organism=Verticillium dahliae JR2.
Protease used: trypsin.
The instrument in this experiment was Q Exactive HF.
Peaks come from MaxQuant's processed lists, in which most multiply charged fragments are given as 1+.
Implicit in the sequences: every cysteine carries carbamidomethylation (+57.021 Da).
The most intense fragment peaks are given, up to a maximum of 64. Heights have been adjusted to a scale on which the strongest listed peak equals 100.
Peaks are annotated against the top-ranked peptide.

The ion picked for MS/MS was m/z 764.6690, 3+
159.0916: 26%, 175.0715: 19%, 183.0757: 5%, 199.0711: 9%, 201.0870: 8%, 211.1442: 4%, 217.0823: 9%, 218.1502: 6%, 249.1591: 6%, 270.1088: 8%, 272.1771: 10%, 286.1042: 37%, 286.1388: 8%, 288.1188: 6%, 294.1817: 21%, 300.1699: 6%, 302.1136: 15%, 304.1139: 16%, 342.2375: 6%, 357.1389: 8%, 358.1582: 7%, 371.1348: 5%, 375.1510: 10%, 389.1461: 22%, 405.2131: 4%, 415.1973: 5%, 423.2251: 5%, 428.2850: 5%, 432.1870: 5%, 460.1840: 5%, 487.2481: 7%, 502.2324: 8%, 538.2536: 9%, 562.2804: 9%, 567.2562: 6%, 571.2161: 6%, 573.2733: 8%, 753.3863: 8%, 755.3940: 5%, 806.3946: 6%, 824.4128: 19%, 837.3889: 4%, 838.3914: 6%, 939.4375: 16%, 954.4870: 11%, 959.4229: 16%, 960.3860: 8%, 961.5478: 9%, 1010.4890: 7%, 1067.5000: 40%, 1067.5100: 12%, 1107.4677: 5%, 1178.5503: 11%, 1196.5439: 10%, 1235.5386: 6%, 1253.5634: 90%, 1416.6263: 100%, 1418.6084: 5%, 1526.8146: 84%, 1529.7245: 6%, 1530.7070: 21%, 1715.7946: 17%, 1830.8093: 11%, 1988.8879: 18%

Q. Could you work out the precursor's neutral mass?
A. It comes to 2290.985 Da, via (m/z − 1.00728) × 3.

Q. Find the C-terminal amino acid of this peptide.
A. Residue: lysine (K).

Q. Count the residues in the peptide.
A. The peptide is 21 residues long.

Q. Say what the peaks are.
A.
* 294.18 = y2
* 423.23 = y3
* 538.25 = y4
* 753.39 = y6
* 824.41 = y7
* 939.44 = y8
* 1010.49 = y9
* 1067.50 = y10
* 1196.54 = y11
* 1253.56 = y12
* 1416.63 = y13
* 1529.72 = y14
* 1715.79 = y15
* 1830.81 = y16
* 959.42 = y17++
* 1988.89 = y18
* 175.07 = b2
* 304.11 = b3
* 375.15 = b4
* 405.21 = y3-H2O
* 286.10 = b3-H2O
* 357.14 = b4-H2O
* 183.08 = internal-EA-H2O
* 199.07 = internal-SE-H2O
* 201.09 = internal-EA
* 217.08 = internal-SE
* 270.11 = internal-SEA-H2O
* 272.18 = internal-WL-CO
* 288.12 = internal-SEA
* 300.17 = internal-WL
* 302.11 = internal-DW
* 371.13 = internal-SDW-H2O
* 389.15 = internal-SDW
* 415.20 = internal-DWL
* 460.18 = internal-ASDW
* 502.23 = internal-SDWL
* 159.09 = W immonium

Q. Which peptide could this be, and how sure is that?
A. SSEASDWLYGEGADASKDEFK
Chance of being right: 0.99
Close rivals: -

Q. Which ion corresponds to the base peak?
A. It is y13 at m/z 1416.6263: the last 13 residues (YGEGADASKDEFK), charge 1+.